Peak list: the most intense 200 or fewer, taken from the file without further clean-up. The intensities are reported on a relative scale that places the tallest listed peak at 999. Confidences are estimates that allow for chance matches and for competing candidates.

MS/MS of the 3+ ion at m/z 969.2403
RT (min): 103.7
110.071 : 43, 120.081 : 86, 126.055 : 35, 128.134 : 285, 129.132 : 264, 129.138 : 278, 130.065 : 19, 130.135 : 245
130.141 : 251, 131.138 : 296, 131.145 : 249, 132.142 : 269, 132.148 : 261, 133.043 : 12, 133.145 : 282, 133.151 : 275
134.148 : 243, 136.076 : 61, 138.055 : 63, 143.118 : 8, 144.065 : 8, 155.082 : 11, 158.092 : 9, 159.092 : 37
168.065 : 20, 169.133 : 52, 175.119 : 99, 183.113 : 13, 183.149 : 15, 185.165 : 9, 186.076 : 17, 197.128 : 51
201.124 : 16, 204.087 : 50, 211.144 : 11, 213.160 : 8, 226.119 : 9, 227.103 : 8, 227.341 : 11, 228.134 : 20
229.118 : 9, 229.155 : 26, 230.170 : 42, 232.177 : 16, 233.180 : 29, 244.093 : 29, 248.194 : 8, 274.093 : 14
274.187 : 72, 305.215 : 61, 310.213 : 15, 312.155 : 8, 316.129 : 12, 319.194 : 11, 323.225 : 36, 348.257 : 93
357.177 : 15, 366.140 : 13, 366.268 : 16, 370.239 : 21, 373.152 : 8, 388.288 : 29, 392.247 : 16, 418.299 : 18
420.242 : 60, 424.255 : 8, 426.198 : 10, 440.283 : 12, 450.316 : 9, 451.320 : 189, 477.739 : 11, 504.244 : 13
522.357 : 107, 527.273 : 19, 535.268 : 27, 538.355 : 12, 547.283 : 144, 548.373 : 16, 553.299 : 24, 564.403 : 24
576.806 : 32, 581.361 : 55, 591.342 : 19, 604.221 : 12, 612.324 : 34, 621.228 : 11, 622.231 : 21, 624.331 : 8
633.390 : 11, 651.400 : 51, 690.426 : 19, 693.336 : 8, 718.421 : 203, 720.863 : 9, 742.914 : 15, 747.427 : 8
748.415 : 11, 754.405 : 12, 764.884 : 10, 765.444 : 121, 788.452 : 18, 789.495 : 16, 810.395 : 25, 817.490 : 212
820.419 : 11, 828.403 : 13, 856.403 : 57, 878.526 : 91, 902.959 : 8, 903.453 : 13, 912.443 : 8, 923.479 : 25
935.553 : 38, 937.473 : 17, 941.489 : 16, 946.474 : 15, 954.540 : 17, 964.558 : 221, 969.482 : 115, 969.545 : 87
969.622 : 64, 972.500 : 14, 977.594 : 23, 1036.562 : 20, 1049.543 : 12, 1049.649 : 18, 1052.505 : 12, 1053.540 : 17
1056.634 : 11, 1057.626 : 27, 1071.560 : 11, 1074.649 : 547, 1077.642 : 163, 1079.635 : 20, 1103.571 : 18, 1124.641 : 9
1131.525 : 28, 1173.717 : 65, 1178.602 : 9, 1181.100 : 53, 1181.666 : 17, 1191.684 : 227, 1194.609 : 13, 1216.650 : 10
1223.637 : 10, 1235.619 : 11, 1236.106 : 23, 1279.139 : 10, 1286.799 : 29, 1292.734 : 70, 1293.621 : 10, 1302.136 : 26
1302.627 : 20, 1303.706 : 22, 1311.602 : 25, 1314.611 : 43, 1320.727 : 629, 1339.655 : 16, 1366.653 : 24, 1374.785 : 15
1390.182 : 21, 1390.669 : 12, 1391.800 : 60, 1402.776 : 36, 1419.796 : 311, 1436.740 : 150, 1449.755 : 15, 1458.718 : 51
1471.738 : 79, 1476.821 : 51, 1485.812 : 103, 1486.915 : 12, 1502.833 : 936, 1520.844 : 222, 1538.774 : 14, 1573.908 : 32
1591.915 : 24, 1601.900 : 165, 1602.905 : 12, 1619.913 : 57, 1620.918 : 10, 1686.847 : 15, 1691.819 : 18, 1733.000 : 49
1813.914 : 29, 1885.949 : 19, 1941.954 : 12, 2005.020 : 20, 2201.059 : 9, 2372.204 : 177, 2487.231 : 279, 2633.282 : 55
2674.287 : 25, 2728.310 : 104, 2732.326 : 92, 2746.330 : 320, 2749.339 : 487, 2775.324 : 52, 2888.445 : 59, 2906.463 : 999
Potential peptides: {"(+304.21)-YLHVFLNEVTVLVPVLNEAK(+304.21)": "secure"}
Precursor mass error: +0.6 ppm | Intensity explained: 60% | Bond coverage: 18 of 19 | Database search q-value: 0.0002 | Organism: Rattus norvegicus
Marked peaks: 110.071 imm H, 120.081 imm F, 128.134 reporter ion, 129.132 reporter ion, 129.138 reporter ion, 130.135 reporter ion, 130.141 reporter ion, 131.138 reporter ion, 131.145 reporter ion, 132.142 reporter ion, 132.148 reporter ion, 133.145 reporter ion, 133.151 reporter ion, 134.148 reporter ion, 136.076 imm Y, 169.133 int. VP-CO, 183.113 int. VT-H2O, 185.165 int. VL-CO, 197.128 int. VP, 201.124 int. VT, 213.160 int. VL, 228.134 int. LN, 229.118 int. EV, 244.093 int. NE, 305.215 intact tag, 310.213 int. LVP, 357.177 int. LNE, 424.255 int. PVLN, 440.283 a1, 451.320 y1, 504.244 int. FLNE, 522.357 y2, 553.299 int. PVLNE, 581.361 b2, 624.331 int. PVLNEA, 633.390 y3-H2O, 651.400 y3, 690.426 a3, 718.421 b3, 747.427 y4-H2O, 748.415 y4-NH3, 765.444 y4, 789.495 a4, 817.490 b4, 878.526 y5, 964.558 b5, 977.594 y6, 1049.649 a6, 1056.634 y7-H2O, 1057.626 y7-NH3, 1074.649 y7, 1077.642 b6, 1173.717 y8, 1191.684 b7, 1286.799 y9, 1292.734 a8, 1303.706 b8-NH3, 1320.727 b8, 1391.800 a9, 1402.776 b9-NH3, 1419.796 b9, 1486.915 y11, 1502.833 b10-H2O, 1520.844 b10, 1591.915 a11, 1601.900 b11-H2O, 1602.905 b11-H2O isotope, 1619.913 b11, 1620.918 b11 isotope, 1733.000 b12

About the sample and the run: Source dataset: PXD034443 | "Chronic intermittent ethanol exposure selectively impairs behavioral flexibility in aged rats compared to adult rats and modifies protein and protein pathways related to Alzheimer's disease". Material from Rattus norvegicus was analysed. Experimental condition: material: hippocampus; time: aged (70 weeks old at start); tmt mix: ethanol gavage and water gavage rats; fraction: 22. Digested with trypsin. Mass spectrometer: Q Exactive HF.